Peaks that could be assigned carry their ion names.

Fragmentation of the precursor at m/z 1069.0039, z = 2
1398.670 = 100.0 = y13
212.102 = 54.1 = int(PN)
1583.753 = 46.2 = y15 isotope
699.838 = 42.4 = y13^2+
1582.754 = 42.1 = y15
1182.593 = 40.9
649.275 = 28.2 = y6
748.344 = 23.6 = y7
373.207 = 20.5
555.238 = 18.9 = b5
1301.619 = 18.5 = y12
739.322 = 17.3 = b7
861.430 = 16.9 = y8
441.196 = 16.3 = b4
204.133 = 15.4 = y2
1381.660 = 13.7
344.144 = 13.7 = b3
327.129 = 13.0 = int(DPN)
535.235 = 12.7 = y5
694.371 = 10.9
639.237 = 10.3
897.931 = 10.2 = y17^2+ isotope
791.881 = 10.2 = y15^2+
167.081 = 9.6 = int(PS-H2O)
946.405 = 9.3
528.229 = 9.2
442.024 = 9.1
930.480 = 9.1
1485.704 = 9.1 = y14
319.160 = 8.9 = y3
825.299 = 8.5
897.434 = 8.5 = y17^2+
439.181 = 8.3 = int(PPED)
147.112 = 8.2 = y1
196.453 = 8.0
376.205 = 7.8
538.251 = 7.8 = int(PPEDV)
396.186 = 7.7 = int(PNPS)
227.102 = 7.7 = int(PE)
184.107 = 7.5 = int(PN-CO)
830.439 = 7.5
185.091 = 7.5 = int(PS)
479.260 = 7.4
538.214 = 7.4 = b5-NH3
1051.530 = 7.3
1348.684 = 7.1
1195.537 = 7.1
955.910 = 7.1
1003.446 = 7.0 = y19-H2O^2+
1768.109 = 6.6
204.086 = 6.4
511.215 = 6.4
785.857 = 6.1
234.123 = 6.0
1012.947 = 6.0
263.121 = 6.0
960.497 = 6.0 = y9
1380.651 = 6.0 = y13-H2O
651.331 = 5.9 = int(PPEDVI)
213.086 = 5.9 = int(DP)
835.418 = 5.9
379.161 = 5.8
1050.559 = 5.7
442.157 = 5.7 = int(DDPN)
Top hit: IDDPNPSPPEDVIVNSEDGK, 0.99
Error: +3.4 ppm; Bonds covered: 14 of 19; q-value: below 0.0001; Source protein: Nascent polypeptide associated complex subunit alpha (ptges3b, A0A671VWV0)

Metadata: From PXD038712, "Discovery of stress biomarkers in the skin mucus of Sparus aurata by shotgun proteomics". Derived from Sparus aurata. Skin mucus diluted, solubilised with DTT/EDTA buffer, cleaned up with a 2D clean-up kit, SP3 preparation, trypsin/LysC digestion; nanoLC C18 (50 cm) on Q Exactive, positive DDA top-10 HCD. Conditions of this sample: material: skin mucus; treatment: hypoxia. enzyme=trypsin. Instrument = Q Exactive.